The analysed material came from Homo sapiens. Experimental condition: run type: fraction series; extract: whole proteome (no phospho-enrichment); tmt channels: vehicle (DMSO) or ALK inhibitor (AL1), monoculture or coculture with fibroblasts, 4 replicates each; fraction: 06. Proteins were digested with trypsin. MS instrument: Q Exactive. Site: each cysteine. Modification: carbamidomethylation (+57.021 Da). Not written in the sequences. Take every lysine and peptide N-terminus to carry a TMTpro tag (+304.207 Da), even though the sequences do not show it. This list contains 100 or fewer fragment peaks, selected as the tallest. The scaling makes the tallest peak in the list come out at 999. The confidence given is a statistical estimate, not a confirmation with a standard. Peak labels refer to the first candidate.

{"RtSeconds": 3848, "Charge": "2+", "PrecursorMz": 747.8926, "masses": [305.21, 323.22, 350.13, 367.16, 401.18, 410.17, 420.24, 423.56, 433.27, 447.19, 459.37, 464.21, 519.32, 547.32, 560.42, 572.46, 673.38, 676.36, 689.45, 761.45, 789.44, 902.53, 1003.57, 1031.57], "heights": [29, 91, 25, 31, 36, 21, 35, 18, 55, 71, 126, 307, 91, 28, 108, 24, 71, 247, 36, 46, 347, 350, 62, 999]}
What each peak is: y3 = 367.16 | y4 = 464.21 | b1 = 433.27 | b2 = 547.32 | b3 = 676.36 | b4 = 789.44 | b5 = 902.53 | b6 = 1031.57 | y3-NH3 = 350.13 | y4-NH3 = 447.19 | a2 = 519.32 | a4 = 761.45 | a6 = 1003.57 | whole tag = 305.21
Possible sequences:
#1 QNELLEPNSF, probability 0.99
Molecular formula: C60[13C]7H104N14[15N]2O22
Calculated mass: 1493.7687 Da
Share of listed intensity explained: 83%
Cleavages seen: 7 of 9
From protein: ETS-related transcription factor Elf-1 (ELF1, P32519)
Protein's organism: Homo sapiens
Residues the ladder does not order: N8-F10